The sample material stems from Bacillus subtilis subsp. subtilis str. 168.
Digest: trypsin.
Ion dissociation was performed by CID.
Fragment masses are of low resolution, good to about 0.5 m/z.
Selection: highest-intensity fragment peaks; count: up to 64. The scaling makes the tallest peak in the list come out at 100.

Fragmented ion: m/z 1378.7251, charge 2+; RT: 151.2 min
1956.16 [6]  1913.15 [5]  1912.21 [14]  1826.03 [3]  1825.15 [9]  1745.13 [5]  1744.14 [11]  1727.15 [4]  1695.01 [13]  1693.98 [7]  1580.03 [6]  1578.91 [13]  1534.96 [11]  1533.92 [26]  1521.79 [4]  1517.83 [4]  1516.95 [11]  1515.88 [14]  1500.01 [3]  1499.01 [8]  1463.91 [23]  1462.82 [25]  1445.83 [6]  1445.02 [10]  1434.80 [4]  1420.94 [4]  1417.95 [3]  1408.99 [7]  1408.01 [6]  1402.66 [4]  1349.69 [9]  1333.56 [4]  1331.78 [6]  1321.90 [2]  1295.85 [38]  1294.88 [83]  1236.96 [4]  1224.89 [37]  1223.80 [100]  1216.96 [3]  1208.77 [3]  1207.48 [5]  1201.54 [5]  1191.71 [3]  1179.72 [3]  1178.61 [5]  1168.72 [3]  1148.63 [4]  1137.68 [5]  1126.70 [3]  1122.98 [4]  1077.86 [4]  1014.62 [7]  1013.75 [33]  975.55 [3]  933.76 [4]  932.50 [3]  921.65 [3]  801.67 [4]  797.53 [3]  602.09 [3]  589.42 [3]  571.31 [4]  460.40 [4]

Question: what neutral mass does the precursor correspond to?
That works out to 2755.436 Da: (m/z − 1.00728) × 2.

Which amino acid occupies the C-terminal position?
It is lysine (K).

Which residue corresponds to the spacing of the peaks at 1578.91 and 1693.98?
That is a gap of 115.07, so it matches aspartate (D) (residue mass 115.03).

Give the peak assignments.
  460.40 y4
  589.42 y5 +E
  801.67 y7 +IV
  1013.75 y9 +PD
  1126.70 y10 +L
  1223.80 y11 +P
  1294.88 y12 +A
  1408.01 y13 +I
  1578.91 y15 +GN
  1693.98 y16 +D
  1825.15 y17 +M
  1912.21 y18 +S
  932.50 b9
  1178.61 b11 +MD
  1349.69 b13 +GN
  1462.82 b14 +I
  1533.92 b15 +A
  1744.14 b17 +PL
  1956.16 b19 +PD
  1331.78 b13-H2O
  1445.02 b14-H2O
  1515.88 b15-H2O
  1727.15 b17-NH3
  1434.80 a14
  1014.62 y9+i
  1179.72 b11+i
  1224.89 y11+i
  1295.85 y12+i
  1463.91 b14+i
  1534.96 b15+i
  1580.03 y15+i
  1745.13 b17+i
  1826.03 y17+i
  1913.15 y18+i

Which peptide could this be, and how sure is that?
{"LIVTDGVFSMDGNIAPLPDIVELAEK": "99%"}